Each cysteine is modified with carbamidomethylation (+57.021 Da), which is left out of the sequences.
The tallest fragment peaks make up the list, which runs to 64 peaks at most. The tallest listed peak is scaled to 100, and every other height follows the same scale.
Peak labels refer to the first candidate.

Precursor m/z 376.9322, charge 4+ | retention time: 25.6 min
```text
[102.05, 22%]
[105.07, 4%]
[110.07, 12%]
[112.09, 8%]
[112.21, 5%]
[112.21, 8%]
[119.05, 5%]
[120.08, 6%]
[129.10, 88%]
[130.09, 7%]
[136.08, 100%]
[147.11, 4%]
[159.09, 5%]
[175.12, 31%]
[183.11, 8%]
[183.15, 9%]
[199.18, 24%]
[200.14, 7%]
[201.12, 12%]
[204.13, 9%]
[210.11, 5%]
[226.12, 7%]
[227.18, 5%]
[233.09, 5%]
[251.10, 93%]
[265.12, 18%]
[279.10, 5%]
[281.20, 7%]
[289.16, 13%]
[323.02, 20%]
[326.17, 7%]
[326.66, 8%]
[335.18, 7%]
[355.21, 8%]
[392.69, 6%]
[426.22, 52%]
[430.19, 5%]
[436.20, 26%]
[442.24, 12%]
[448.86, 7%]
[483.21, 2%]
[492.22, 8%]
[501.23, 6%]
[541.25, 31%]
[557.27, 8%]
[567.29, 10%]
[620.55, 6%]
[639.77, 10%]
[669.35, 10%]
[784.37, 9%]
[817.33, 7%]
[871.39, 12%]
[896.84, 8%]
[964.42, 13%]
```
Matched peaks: 175.12 = y1 +R | 289.16 = y2 +N | 426.22 = y3 +H | 541.25 = y4 +D | 669.35 = y5 +K | 335.18 = y5++ | 784.37 = y6 +D | 392.69 = y6++ | 436.20 = y7++ +S | 639.77 = y10++ +DYE | 227.18 = b2 +LL | 326.17 = y5-H2O++ | 326.66 = y5-NH3++ | 492.22 = y8-NH3++ | 199.18 = a2 | 251.10 = DY-CO internal | 279.10 = DY internal | 102.05 = imm. E | 110.07 = imm. H | 112.09 = imm. R-NH3 | 136.08 = imm. Y
Top hit: LLDYESDKDHNR, probability 99%
Mods: none | Formula: C63H97N19O24 | Share of listed intensity explained: 59% | From protein: glutamate formimidoyltransferase (TPE_0827, S5ZYW3) | Location: 35-46

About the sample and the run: Conditions of this sample: organism: Treponema pedis; material: cell pellet. Protein digestion was performed with trypsin. Analysis was carried out on Q Exactive.